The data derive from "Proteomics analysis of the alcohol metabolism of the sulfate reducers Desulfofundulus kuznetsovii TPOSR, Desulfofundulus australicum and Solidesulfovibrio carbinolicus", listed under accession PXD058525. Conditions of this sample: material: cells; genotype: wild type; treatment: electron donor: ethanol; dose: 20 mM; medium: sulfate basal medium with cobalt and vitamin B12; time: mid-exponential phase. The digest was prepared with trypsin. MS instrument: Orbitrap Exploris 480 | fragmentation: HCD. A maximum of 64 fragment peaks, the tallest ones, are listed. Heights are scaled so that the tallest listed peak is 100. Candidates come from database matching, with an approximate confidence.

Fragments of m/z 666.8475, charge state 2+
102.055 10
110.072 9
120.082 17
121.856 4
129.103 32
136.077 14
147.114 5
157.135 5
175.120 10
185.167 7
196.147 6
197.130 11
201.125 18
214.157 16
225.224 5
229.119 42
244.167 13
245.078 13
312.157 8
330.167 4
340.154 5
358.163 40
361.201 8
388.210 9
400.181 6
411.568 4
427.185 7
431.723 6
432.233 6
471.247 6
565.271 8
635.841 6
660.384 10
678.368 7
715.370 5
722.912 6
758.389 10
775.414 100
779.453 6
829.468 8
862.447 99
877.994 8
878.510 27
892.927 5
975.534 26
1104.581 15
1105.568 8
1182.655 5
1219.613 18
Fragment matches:
- y1, 175.12
- y4, 565.27
- y5, 678.37
- y6, 775.41
- y6²⁺, 388.21
- y7, 862.45
- y7²⁺, 431.72
- y8, 975.53
- y9, 1104.58
- y10, 1219.61
- b2, 229.12
- b3, 358.16
- b4, 471.25
- y6-NH3, 758.39
- b3-H2O, 340.15
- a2, 201.13
- a3, 330.17
- int. DE, 245.08
- imm. E, 102.06
- imm. F, 120.08
First choice: LDELSPLNFER
Conf.: 99%
PTMs: none; Mass error: +6.2 ppm; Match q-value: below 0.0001; Residues whose order the peaks leave open: N8-E10